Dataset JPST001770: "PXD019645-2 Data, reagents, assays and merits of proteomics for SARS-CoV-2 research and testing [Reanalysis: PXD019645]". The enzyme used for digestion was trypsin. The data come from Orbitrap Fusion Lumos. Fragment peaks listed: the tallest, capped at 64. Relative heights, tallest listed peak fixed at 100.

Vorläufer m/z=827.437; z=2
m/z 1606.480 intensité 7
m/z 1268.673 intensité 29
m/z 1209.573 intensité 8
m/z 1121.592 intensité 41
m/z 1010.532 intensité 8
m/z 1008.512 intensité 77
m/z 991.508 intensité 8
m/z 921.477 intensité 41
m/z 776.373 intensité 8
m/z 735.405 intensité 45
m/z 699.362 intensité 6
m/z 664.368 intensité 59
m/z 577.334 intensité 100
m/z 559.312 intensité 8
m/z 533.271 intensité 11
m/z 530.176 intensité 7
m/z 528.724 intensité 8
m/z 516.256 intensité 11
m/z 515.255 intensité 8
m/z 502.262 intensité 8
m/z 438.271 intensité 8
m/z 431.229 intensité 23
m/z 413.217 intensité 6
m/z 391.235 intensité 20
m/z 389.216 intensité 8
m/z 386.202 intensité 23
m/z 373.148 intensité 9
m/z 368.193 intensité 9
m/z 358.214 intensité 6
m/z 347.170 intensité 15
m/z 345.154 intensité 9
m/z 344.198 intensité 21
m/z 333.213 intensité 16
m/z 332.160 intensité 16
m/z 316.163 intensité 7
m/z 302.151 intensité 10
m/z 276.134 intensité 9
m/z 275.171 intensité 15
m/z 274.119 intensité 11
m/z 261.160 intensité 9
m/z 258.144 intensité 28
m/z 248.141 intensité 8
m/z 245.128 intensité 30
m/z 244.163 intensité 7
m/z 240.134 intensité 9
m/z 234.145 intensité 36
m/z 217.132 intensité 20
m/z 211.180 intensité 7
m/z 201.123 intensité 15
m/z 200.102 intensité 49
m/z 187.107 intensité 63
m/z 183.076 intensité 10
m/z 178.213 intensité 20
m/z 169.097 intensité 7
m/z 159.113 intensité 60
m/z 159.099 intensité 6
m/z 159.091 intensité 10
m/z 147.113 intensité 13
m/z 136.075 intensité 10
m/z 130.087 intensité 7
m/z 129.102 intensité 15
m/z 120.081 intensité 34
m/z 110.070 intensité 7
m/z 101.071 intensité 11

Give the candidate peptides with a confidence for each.
1. SVAQFLSWASPFVSK, very high

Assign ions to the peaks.
| m/z | ion |
|---|---|
| 101.07 | imm. Q |
| 120.08 | imm. F |
| 129.10 | y1-H2O |
| 130.09 | y1-NH3 |
| 147.11 | y1 |
| 159.09 | imm. W |
| 159.11 | a2 |
| 169.10 | b2-H2O |
| 187.11 | b2 |
| 200.10 | internal AQ |
| 201.12 | internal LS |
| 217.13 | internal PF-CO |
| 234.15 | y2 |
| 240.13 | b3-H2O |
| 245.13 | internal PF |
| 248.14 | internal QF-CO |
| 258.14 | b3 |
| 261.16 | internal FL |
| 274.12 | internal SW |
| 276.13 | internal QF |
| 332.16 | internal SPF |
| 333.21 | y3 |
| 344.20 | internal PFV |
| 345.15 | internal SWA |
| 347.17 | internal AQF |
| 368.19 | b4-H2O |
| 386.20 | b4 |
| 389.22 | internal QFL |
| 431.23 | internal SPFV |
| 515.26 | b5-H2O |
| 533.27 | b5 |
| 577.33 | y5 |
| 664.37 | y6 |
| 735.41 | y7 |
| 921.48 | y8 |
| 1008.51 | y9 |
| 1121.59 | y10 |
| 1268.67 | y11 |

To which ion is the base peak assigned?
m/z 577.334 is assigned as y5, that is, the last 5 residues (PFVSK), charge 1+.

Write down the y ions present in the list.
y1, y2, y3, y5, y6, y7, y8, y9, y10 and y11.

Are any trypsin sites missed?
No site was missed.

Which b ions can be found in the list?
b2, b3, b4 and b5.